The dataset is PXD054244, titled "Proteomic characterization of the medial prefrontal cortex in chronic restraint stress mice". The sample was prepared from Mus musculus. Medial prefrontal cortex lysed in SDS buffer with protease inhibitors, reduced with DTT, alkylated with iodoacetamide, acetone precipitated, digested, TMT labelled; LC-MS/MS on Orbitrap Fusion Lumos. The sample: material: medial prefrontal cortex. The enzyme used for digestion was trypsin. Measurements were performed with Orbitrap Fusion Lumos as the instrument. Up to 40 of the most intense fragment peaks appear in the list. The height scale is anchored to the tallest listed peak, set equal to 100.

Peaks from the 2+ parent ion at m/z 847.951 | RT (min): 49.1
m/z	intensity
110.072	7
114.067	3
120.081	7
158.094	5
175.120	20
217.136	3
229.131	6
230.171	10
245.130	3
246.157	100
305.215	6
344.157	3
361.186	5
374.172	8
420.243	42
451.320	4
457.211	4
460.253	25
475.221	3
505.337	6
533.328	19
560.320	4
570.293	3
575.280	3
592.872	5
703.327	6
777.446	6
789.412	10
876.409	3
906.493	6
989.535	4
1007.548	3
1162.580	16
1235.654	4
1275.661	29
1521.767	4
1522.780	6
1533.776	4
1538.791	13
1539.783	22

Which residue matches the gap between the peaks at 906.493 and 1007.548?
It works out to 101.055, which fits threonine (T) (residue mass 101.048).

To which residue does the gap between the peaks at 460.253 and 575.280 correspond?
The residue matching the gap of 115.027 is aspartate (D), residue mass 115.027.

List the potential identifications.
[TMTpro]-DLPFETLDVDAR, probability 0.99

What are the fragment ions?
120.081 = immonium F | 158.094 = y1-NH3 | 175.120 = y1 | 217.136 = int PF-CO | 229.131 = y2-NH3 | 245.130 = int PF | 246.157 = y2 | 305.215 = cleaved tag | 344.157 = y3-NH3 | 361.186 = y3 | 374.172 = int PFE | 420.243 = b1 | 460.253 = y4 | 475.221 = int PFET | 505.337 = a2 | 533.328 = b2 | 575.280 = y5 | 777.446 = b4 | 789.412 = y7 | 906.493 = b5 | 989.535 = b6-H2O | 1007.548 = b6 | 1162.580 = y10 | 1235.654 = b8 | 1275.661 = y11

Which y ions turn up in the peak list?
y1, y2, y3, y4, y5, y7, y10 and y11.